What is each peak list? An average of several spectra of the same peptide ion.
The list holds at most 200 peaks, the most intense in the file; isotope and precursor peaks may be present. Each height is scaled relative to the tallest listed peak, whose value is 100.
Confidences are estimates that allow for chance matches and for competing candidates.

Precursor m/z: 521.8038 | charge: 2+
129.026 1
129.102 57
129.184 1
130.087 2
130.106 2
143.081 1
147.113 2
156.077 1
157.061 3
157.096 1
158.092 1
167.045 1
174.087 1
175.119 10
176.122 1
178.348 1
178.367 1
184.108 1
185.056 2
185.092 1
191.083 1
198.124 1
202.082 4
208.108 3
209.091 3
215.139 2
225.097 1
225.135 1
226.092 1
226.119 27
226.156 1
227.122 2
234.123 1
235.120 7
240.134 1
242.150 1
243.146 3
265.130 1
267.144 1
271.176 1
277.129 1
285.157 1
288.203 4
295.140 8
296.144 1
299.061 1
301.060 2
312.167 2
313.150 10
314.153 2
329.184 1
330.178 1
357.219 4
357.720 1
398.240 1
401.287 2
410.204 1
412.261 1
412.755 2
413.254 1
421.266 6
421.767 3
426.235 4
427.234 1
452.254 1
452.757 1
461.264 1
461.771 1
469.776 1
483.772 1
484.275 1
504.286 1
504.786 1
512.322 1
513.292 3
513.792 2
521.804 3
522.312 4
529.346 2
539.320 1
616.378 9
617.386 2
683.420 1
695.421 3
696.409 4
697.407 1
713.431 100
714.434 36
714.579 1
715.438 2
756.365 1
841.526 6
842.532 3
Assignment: SNKPSQIIR [secure]
Chemical formula: C44H79N15O14; Theoretical neutral mass: 1041.5931 Da; Explained intensity: 62%; Stretches of unproven order: S1-N2
Explained peaks: internal PS-CO (157.096), y1-NH3 (158.092), a2 (174.087), y1 (175.119), y1 13C (176.122), b2-NH3 (185.056), internal PS (185.092), b2 (202.082), internal KP (226.156), internal QI (242.150), internal NK (243.146), y2-NH3 (271.176), y2 (288.203), b3-H2O (312.167), b3-NH3 (313.150), b3-NH3 13C (314.153), internal SQI (329.184), b3 (330.178), y6++ (357.219), y6++ 13C (357.720), y3 (401.287), b4-NH3 (410.204), y7-H2O++ (412.261), y7-NH3++ (412.755), y7-NH3++ 13C (413.254), y7++ (421.266), y7++ 13C (421.767), b8-NH3++ (426.235), internal NKPS (427.234), y8-NH3++ (469.776), y4-NH3 (512.322), p-NH3++ (513.292), p-NH3++ 13C (513.792), p++ (521.804), y4 (529.346), internal PSQII (539.320), y5 (616.378), y5 13C (617.386), y6-H2O (695.421), y6-NH3 (696.409), y6-NH3 13C (697.407), y6 (713.431), y6 13C (714.434), y6 13C2 (715.438), y7 (841.526), y7 13C (842.532)

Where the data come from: The sample was obtained from Escherichia coli. These are HCD spectra.